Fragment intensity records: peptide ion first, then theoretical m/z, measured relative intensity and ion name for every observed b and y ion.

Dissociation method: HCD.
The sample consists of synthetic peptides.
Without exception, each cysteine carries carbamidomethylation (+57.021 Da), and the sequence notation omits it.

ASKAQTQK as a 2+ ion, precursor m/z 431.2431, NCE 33
147.113[63] y_1
159.076[21] b_2
287.171[6] b_3
294.161[4] b_6 2+
352.208[31] y_6 2+
358.208[16] b_4
376.219[22] y_3
395.725[37] y_7 2+
504.278[16] y_4
575.315[100] y_5
587.315[7] b_6
703.410[27] y_6
715.373[5] b_7
790.442[16] y_7

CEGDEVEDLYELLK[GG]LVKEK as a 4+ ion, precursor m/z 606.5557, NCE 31
147.113[9] y_1
276.155[7] y_2
290.081[9] b_2
347.102[5] b_3
404.250[11] y_3
429.774[3] y_6 2+
459.610[10] y_10 3+
462.129[22] b_4
486.316[8] y_7 2+
497.304[4] y_11 3+
503.319[5] y_4
542.858[21] y_8 2+
591.172[65] b_5
607.379[75] y_9 2+
616.403[8] y_5
688.911[100] y_10 2+
690.240[27] b_6
745.453[29] y_11 2+
802.967[80] y_12 2+
819.283[4] b_7
867.488[82] y_13 2+
934.309[24] b_8
971.625[9] y_7
1047.394[4] b_9
1084.709[7] y_8
1213.751[5] y_9
1376.815[3] y_10

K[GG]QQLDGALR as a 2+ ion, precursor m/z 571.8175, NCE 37
175.119[39] y_1
288.203[9] y_2
359.240[5] y_3
371.204[13] b_2
416.262[88] y_4
499.262[11] b_3
531.289[43] y_5
644.373[56] y_6
727.373[4] b_5
772.431[100] y_7
900.490[39] y_8